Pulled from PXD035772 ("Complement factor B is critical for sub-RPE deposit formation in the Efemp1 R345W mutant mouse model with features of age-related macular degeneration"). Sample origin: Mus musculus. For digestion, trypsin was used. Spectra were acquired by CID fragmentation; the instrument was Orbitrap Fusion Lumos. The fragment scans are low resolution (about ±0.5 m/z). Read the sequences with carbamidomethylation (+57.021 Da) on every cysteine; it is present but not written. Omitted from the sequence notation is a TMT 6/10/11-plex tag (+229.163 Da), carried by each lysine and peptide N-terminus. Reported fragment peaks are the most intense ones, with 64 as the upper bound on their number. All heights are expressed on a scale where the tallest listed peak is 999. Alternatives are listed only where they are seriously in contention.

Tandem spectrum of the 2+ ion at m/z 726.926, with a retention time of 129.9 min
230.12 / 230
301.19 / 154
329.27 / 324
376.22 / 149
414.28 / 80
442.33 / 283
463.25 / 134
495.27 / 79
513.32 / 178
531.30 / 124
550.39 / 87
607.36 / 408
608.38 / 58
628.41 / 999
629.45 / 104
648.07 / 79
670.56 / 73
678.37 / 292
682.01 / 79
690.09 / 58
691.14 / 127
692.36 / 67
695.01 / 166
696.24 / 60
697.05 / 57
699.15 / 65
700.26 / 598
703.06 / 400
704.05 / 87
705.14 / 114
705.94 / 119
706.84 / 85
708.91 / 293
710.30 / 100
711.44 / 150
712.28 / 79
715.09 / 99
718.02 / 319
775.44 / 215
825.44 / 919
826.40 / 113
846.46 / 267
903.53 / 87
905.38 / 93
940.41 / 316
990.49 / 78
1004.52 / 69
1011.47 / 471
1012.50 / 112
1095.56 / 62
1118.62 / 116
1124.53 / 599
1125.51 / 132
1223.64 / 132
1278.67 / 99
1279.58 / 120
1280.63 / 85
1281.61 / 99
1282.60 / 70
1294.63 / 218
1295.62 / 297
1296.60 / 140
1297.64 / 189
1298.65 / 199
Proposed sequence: VIADFAGSSK (very high)
Molecular formula: C60[13C]8H111N13[15N]2O19 | Theoretical neutral mass: 1451.8390 Da | Matched intensity: 57% | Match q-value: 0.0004 | Protein: Aprataxin (Aptx, Q7TQC5) | Observed mass: 1451.837 Da | Order not shown by the fragments: none
Assigned peaks: 628.41 -> b4, 825.44 -> y6, 1124.53 -> y9, 1011.47 -> y8, 607.36 -> y4, 329.27 -> b1, 718.02 -> prec-H2O²⁺, 940.41 -> y7, 678.37 -> y5, 442.33 -> b2, 846.46 -> b6, 775.44 -> b5, 513.32 -> b3, 301.19 -> a1, 376.22 -> y1, 463.25 -> y2, 1125.51 -> y9 13C, 826.40 -> y6 13C, 1012.50 -> y8 13C, 629.45 -> b4 13C, 550.39 -> y3, 903.53 -> b7, 414.28 -> a2, 495.27 -> b3-H2O, 990.49 -> b8, 608.38 -> y4 13C